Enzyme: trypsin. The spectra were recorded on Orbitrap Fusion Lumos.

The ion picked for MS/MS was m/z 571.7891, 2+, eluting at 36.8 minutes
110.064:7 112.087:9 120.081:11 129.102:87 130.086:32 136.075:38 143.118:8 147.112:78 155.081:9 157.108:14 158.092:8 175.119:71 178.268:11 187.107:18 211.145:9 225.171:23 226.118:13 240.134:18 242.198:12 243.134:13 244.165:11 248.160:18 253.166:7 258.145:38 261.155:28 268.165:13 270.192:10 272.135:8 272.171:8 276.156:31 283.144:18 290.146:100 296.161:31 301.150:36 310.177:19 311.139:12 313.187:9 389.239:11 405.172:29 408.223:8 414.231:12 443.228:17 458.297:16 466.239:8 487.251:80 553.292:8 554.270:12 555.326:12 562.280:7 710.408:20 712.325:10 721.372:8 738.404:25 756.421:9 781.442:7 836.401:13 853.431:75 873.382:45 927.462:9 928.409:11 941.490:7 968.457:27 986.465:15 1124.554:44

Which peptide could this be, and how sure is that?
* RIPFSHN[Deamidated]DR (0.99)

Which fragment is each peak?
112.087 is immonium R-NH3 | 120.081 is immonium F | 157.108 is y1-H2O | 158.092 is y1-NH3 | 175.119 is y1 | 242.198 is a2 | 253.166 is b2-NH3 | 270.192 is b2 | 272.135 is y2-H2O | 290.146 is y2 | 405.172 is y3 | 710.408 is a6 | 721.372 is b6-NH3 | 738.404 is b6 | 836.401 is b7-NH3 | 853.431 is b7 | 873.382 is y7 | 968.457 is b8 | 986.465 is y8

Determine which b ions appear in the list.
b2, b6, b7 and b8.